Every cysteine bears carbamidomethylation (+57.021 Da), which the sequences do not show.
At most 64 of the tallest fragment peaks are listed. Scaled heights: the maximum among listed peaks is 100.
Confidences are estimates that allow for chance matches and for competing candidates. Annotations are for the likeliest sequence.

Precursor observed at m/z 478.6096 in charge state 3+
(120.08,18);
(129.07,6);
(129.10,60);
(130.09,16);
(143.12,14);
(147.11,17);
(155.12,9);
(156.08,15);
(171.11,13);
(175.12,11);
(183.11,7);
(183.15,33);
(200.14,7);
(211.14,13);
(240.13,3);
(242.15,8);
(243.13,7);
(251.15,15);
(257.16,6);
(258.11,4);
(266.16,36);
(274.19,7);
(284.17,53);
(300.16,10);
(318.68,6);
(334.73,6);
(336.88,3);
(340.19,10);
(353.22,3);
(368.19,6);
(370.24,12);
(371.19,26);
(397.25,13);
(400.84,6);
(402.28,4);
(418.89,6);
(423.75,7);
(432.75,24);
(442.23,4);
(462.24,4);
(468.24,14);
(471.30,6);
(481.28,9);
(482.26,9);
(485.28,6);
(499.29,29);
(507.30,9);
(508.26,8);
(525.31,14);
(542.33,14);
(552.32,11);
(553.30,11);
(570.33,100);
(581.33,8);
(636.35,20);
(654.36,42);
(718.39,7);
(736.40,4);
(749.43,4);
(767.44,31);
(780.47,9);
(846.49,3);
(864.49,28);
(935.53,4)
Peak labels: 570.33 [b6]; 129.10 [y1-H2O]; 284.17 [y2]; 654.36 [y5]; 266.16 [y2-H2O]; 183.15 [PL-CO internal]; 767.44 [y6]; 499.29 [b5]; 864.49 [y7]; 371.19 [LEQ internal]; 432.75 [y7 2+]; 636.35 [y5-H2O]; 120.08 [b3-H2O 2+]; 147.11 [y1]; 130.09 [y1-NH3]; 251.15 [IH internal]; 542.33 [a6]; 143.12 [GL-CO internal]; 525.31 [y4]; 468.24 [PLEQ internal]; 211.14 [PL internal]; 171.11 [GL internal]; 397.25 [y3]; 370.24 [b4]; 552.32 [b6-H2O]; 553.30 [b6-NH3]; 340.19 [PLE internal]; 300.16 [GLE internal]; 481.28 [b5-H2O]; 507.30 [y4-H2O]; 780.47 [b8]; 482.26 [b5-NH3]; 242.15 [QI internal]; 508.26 [EQIH internal]; 581.33 [PLEQI internal]; 423.75 [y7-H2O 2+]; 718.39 [PLEQIH internal]; 243.13 [LE internal]; 200.14 [b2]; 183.11 [b2-NH3]; 318.68 [y5-H2O 2+]; 129.07 [AG internal]; 471.30 [a5]; 257.16 [b3]; 258.11 [EQ internal]; 749.43 [y6-H2O]; 935.53 [y8]; 240.13 [b3-NH3]; 353.22 [b4-NH3]; 846.49 [y7-H2O]
Sequence: KAGLEAPLEQIHK
ID confidence: secure
Lower-ranked matches: n/a
Elemental formula: C64H108N18O19
Theoretical neutral mass: 1432.8038 Da
Error: +2.2 ppm
Intensity explained: 90%
Bonds covered: 11 of 12
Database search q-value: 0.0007
Protein's organism: Arabidopsis thaliana
Order not fixed by the main ion series: K1-A2

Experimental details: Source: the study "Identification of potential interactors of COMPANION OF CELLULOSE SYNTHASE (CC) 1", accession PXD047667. The analysed material came from Arabidopsis thaliana. Sample conditions: material: seedlings; time: 10 days growth; medium: liquid half-strength Murashige and Skoog with 1% sucrose; extract: microsomal fraction, anti-GFP immunoprecipitation. The sample was digested using trypsin. Setup: Q Exactive HF, HCD.